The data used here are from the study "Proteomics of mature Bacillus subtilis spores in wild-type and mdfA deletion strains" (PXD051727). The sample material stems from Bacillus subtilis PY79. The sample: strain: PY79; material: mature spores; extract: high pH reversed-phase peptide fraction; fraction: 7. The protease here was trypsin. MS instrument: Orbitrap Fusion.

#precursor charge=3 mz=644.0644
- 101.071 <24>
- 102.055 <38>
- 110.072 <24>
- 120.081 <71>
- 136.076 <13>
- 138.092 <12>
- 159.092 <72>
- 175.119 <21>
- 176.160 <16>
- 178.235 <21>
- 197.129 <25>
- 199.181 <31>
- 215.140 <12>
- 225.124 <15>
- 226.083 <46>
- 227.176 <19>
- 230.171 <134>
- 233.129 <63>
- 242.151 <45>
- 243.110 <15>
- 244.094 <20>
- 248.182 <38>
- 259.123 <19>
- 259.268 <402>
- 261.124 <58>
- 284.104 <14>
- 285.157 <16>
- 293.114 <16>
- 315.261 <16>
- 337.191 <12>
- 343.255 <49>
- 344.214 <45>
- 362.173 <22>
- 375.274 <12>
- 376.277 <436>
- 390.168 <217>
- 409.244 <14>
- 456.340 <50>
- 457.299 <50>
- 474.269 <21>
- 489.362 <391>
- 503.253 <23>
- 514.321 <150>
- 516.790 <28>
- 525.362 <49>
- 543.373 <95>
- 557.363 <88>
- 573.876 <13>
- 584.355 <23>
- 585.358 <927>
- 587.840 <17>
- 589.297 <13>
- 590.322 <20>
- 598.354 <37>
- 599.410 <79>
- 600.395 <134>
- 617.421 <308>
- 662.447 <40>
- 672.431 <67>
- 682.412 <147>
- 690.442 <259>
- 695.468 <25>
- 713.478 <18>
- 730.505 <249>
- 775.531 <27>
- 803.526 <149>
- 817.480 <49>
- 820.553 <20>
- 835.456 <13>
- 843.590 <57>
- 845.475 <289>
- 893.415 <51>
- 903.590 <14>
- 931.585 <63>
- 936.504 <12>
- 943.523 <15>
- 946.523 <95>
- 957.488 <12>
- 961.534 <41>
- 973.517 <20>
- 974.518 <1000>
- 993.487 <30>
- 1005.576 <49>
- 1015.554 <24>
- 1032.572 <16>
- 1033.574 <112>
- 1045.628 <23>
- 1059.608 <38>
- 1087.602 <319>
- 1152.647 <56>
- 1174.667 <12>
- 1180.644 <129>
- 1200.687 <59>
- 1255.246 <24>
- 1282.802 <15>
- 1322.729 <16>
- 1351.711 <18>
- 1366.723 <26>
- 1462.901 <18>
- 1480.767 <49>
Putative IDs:
- [TMT6plex]-NLGAPYELLLQIK[TMT6plex] (prob. 0.99)
Modified residues: a TMT 6/10/11-plex tag on the N-terminus and a TMT 6/10/11-plex tag on K13
Elemental formula: C85[13C]8H154N18[15N]2O23
Calculated mass: 1929.1705 Da
Precursor mass error: +0.5 ppm
Organism: Bacillus subtilis
Neutral mass: 1929.171 Da
Ions assigned:
- b7, 974.52
- b4, 585.36
- y1, 376.28
- y2, 489.36
- b8, 1087.60
- y3, 617.42
- b6, 845.48
- y4, 730.51
- int(PYE), 390.17
- b3, 514.32
- b5, 682.41
- whole tag, 230.17
- y3-NH3, 600.40
- a7, 946.52
- a4, 557.36
- y3-H2O, 599.41
- int(PY-CO), 233.13
- b9, 1200.69
- int(PY), 261.12
- y5, 843.59
- b2, 457.30
- a6, 817.48
- int(LQ), 242.15
- b1, 344.21
- immonium E, 102.06
- a8, 1059.61
- int(LL-CO), 199.18
- immonium Q, 101.07
- int(PYEL), 503.25
- int(LL), 227.18
- y4-NH3, 713.48
- int(YE), 293.11
- immonium Y, 136.08
- b7-NH3, 957.49